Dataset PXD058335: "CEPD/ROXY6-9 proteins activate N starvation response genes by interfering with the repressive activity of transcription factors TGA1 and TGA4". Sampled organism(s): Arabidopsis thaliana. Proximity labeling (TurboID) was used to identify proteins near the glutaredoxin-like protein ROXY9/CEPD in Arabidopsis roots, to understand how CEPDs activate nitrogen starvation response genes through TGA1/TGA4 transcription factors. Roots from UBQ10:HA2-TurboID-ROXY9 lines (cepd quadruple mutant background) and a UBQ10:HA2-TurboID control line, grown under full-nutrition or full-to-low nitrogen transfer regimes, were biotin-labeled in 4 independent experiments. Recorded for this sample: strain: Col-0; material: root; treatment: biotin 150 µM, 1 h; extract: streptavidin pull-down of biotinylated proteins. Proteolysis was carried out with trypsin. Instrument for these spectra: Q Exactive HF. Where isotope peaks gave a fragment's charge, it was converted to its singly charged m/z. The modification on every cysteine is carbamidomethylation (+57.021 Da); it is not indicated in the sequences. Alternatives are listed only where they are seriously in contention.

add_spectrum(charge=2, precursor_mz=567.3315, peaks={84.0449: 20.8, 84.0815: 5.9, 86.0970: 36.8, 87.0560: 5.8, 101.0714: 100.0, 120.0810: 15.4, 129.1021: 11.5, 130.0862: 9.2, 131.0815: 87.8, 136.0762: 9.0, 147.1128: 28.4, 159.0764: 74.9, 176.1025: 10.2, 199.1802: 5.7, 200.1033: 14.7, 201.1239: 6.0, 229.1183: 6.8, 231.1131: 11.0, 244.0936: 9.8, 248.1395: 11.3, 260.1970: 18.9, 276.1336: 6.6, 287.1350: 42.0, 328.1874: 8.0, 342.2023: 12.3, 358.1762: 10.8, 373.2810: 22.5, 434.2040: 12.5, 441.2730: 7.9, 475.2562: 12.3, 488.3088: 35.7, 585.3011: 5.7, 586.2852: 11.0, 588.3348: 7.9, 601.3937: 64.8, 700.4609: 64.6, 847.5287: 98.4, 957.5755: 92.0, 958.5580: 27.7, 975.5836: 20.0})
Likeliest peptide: SAQFVLDLLK - confident, 99%
Molecular formula: C53H88N12O15; Calculated mass: 1132.6492 Da; Precursor mass error: -0.7 ppm; Intensity explained: 92%; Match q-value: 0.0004
Peak assignments:
- 84.0449: immonium Q-NH3
- 84.0815: immonium K-NH3
- 86.0970: immonium L/I
- 101.0714: immonium Q
- 120.0810: immonium F
- 129.1021: y1-H2O
- 130.0862: y1-NH3
- 131.0815: a2
- 147.1128: y1
- 159.0764: b2
- 200.1033: internal AQ
- 201.1239: internal LD-CO
- 229.1183: internal LD
- 248.1395: internal QF-CO
- 260.1970: y2
- 276.1336: internal QF
- 287.1350: b3
- 328.1874: internal VLD
- 342.2023: internal LDL
- 373.2810: y3
- 434.2040: b4
- 441.2730: internal VLDL
- 475.2562: internal FVLD
- 488.3088: y4
- 601.3937: y5
- 700.4609: y6
- 847.5287: y7
- 957.5755: y8-H2O
- 958.5580: y8-NH3
- 975.5836: y8